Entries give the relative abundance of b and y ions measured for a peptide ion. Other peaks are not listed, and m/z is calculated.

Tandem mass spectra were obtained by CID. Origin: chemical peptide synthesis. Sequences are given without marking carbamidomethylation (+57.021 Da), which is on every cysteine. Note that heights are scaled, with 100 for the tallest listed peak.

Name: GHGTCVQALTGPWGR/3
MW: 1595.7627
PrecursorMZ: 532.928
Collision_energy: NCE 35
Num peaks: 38
175.119 1 y1
177.082 1 b4++
195.088 2 b2
232.140 3 y2
252.109 1 b3
257.097 1 b5++
258.140 8 y4++
286.651 4 y5++
306.632 2 b6++
337.174 10 y6++
353.157 4 b4
370.661 12 b7++
393.716 4 y7++
406.179 20 b8++
418.220 2 y3
429.235 3 y8++
462.721 92 b9++
493.264 4 y9++
513.187 100 b5
513.245 100 b10++
515.273 87 y4
541.756 15 b11++
542.799 4 y10++
572.294 66 y5
590.282 1 b12++
612.256 4 b6
673.338 52 y12++
673.342 52 y6
683.322 8 b13++
711.833 2 b14++
740.314 3 b7
770.378 1 y14++
786.426 8 y7
811.352 5 b8
857.463 5 y8
924.436 4 b9
1025.483 2 b10
1082.505 2 b11

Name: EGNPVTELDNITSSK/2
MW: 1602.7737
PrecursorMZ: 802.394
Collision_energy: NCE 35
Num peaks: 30
234.145 1 y2
301.114 6 b3
321.177 12 y3
398.167 1 b4
422.225 26 y4
497.235 6 b5
535.309 8 y5
554.280 1 y10++
598.283 8 b6
603.814 1 y11++
649.352 22 y6
652.341 86 y12++
709.362 26 y13++
727.326 8 b7
737.873 1 y14++
764.378 55 y7
840.410 9 b8
877.463 61 y8
955.437 8 b9
1006.505 55 y9
1069.480 3 b10
1107.553 100 y10
1182.564 10 b11
1206.621 8 y11
1283.611 7 b12
1303.674 43 y12
1370.643 1 b13
1417.717 1 y13
1457.675 1 b14
1474.738 1 y14

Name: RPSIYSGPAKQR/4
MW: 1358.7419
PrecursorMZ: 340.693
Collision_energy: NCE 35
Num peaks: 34
127.584 1 b2++
152.092 1 y2++
168.108 1 y4+++
171.100 1 b3++
175.119 1 y1
200.459 1 y5+++
216.140 1 y3++
219.466 1 y6+++
227.642 1 b4++
254.161 47 b2
300.185 1 y5++
302.831 28 y8+++
303.178 28 y2
309.174 7 b5++
328.696 5 y6++
341.193 1 b3
352.690 1 b6++
353.198 1 b10+++
369.537 100 y10+++
372.212 37 y7++
381.201 1 b7++
395.884 1 b11+++
429.727 1 b8++
453.743 84 y8++
454.277 44 b4
465.246 1 b9++
502.310 1 y4
510.285 1 y9++
553.801 1 y10++
599.362 1 y5
617.341 1 b5
656.384 1 y6
704.373 1 b6
761.394 1 b7

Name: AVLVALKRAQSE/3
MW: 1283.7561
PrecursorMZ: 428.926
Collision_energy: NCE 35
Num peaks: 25
148.060 1 y1
171.113 18 b2
235.092 1 y2
284.197 4 b3
295.648 1 y5++
348.244 1 b7++
363.151 1 y3
383.265 2 b4
416.238 2 y7++
434.188 1 y4
451.756 10 y8++
454.302 1 b5
461.813 1 b9++
525.843 1 b10++
557.833 100 y10++
567.386 1 b6
569.359 1 b11++
590.289 1 y5
607.367 5 y11++
695.481 1 b7
718.384 1 y6
831.468 1 y7
851.583 1 b8
902.505 1 y8
1001.574 1 y9

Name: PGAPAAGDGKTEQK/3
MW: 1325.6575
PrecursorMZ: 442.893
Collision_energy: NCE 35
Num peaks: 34
147.113 3 y1
155.081 11 b2
226.119 17 b3
253.134 1 y4++
275.171 14 y2
317.182 1 y5++
323.171 2 b4
345.693 49 y6++
394.208 12 b5
403.206 6 y7++
404.214 2 y3
431.717 9 y8++
462.233 1 b11++
465.246 11 b6
467.235 7 y9++
502.754 4 y10++
505.262 11 y4
522.267 3 b7
526.754 27 b12++
551.280 100 y11++
586.799 33 y12++
590.783 5 b13++
615.310 44 y13++
633.357 1 y5
637.294 20 b8
690.378 5 y6
694.315 1 b9
805.405 2 y7
822.410 1 b10
862.427 4 y8
933.464 2 y9
1004.501 1 y10
1052.501 1 b12
1101.553 1 y11

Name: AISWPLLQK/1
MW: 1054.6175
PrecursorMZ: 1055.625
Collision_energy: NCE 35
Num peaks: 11
388.255 7 y3
458.240 1 b4
501.340 2 y4
555.293 2 b5
598.392 100 y5
668.377 7 b6
781.461 6 b7
784.472 24 y6
871.504 33 y7
909.519 5 b8
984.588 1 y8

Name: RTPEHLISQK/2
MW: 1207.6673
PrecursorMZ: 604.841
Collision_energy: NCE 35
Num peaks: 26
258.156 12 b2
275.171 5 y2
294.689 1 y5++
311.159 16 b5++
355.209 1 b3
362.203 58 y3
363.219 5 y6++
367.701 46 b6++
424.243 33 b7++
427.740 1 y7++
467.759 20 b8++
475.287 29 y4
476.267 18 y8++
484.251 32 b4
526.790 5 y9++
531.788 36 b9++
588.372 21 y5
621.310 24 b5
725.430 22 y6
734.394 41 b6
847.478 100 b7
854.473 2 y7
934.510 19 b8
951.526 12 y8
1052.573 6 y9
1062.569 21 b9

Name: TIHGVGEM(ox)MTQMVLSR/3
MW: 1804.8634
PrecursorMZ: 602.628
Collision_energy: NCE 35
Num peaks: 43
175.119 5 y1
188.121 1 y3++
205.113 1 b4++
215.139 3 b2
237.655 1 y4++
262.151 35 y2
283.158 1 b6++
303.176 4 y5++
352.198 9 b3
367.205 10 y6++
375.235 82 y3
409.219 10 b4
417.729 11 y7++
421.197 26 b8++
474.303 94 y4
483.249 14 y8++
486.717 29 b9++
508.288 20 b5
537.241 87 b10++
556.767 41 y9++
565.309 9 b6
601.271 1 b11++
605.344 3 y5
621.288 12 y10++
649.799 9 y11++
666.791 100 b12++
694.352 18 b7
699.333 10 y12++
716.325 91 b13++
733.403 82 y6
772.867 43 b14++
796.373 15 y14++
834.450 32 y7
841.387 19 b8
852.915 1 y15++
965.491 8 y8
972.428 15 b9
1073.475 5 b10
1112.526 1 y9
1201.534 6 b11
1298.590 1 y11
1332.574 1 b12
1431.643 1 b13

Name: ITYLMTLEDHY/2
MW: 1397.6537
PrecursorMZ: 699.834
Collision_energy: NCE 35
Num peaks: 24
215.139 7 b2
319.140 4 y2
378.202 19 b3
389.174 1 y6++
434.167 12 y3
454.695 1 y7++
491.286 32 b4
511.237 2 y8++
563.210 48 y4
592.768 34 y9++
609.297 28 b10++
622.327 22 b5
643.292 4 y10++
676.294 39 y5
723.375 8 b6
777.341 86 y6
836.459 12 b7
908.382 100 y7
965.501 4 b8
1021.466 32 y8
1080.528 1 b9
1184.529 55 y9
1217.587 5 b10
1285.577 7 y10

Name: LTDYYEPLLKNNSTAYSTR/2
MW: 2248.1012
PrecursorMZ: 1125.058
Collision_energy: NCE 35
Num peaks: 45
330.166 1 b3
363.199 2 y3
493.229 1 b4
507.236 1 y9++
526.262 4 y4
571.283 2 y10++
597.299 4 y5
618.829 1 b10++
627.826 1 y11++
656.293 3 b5
684.367 2 y12++
698.347 4 y6
732.872 16 b12++
732.894 16 y13++
776.388 1 b13++
785.335 12 b6
785.379 12 y7
797.415 3 y14++
826.912 1 b14++
862.430 1 b15++
878.947 7 y15++
882.388 3 b7
899.422 12 y8
960.479 51 y16++
987.478 1 b17++
995.472 7 b8
1013.465 46 y9
1017.992 14 y17++
1068.516 5 y18++
1108.556 9 b9
1141.560 38 y10
1236.651 2 b10
1254.644 20 y11
1350.694 2 b11
1367.728 5 y12
1464.737 100 b12
1464.781 100 y13
1551.769 1 b13
1593.823 15 y14
1652.817 1 b14
1723.854 1 b15
1756.886 3 y15
1886.917 2 b16
1919.950 1 y16
1973.949 1 b17